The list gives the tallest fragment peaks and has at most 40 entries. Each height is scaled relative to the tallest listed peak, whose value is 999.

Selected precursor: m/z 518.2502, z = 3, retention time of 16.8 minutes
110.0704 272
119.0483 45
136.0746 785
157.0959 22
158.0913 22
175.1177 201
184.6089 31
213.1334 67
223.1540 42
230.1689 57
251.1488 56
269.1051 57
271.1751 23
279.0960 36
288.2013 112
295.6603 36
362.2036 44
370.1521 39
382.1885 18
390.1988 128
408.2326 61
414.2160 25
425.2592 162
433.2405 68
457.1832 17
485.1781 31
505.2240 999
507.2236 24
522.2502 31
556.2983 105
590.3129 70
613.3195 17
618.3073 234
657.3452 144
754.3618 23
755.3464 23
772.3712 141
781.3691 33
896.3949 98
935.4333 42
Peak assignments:
505.2240: b(2)
136.0746: immonium Y
110.0704: immonium H
618.3073: b(3)
175.1177: y(1)
425.2592: y(3)
657.3452: y(5)
772.3712: y(6)
390.1988: b(1)
288.2013: y(2)
556.2983: y(4)
896.3949: b(5)
590.3129: a(3)
213.1334: y(3)^2
408.2326: y(3)-NH3
230.1689: intact tag
269.1051: internal-MH
251.1488: internal-HL
362.2036: a(1)
223.1540: internal-HL-CO
935.4333: y(7)
370.1521: internal-TMH
279.0960: internal-YD
781.3691: b(4)
485.1781: internal-DTMH
755.3464: y(6)-NH3
271.1751: y(2)-NH3
754.3618: y(6)-H2O
158.0913: y(1)-NH3
382.1885: internal-MHL
Match: [TMT6plex]-C[Carbamidomethyl]DIYDTMHLR (99%)
Precursor mass error: -5.7 ppm; Bond coverage: 9 of 9; Measured neutral mass: 1551.729 Da; Residues the ladder does not order: none

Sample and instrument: They suggest casein labelled with tandem mass tags (TMT) and measured in four runs, possibly as a method or standard test. The sample was digested using trypsin. Peptide fragmentation: HCD.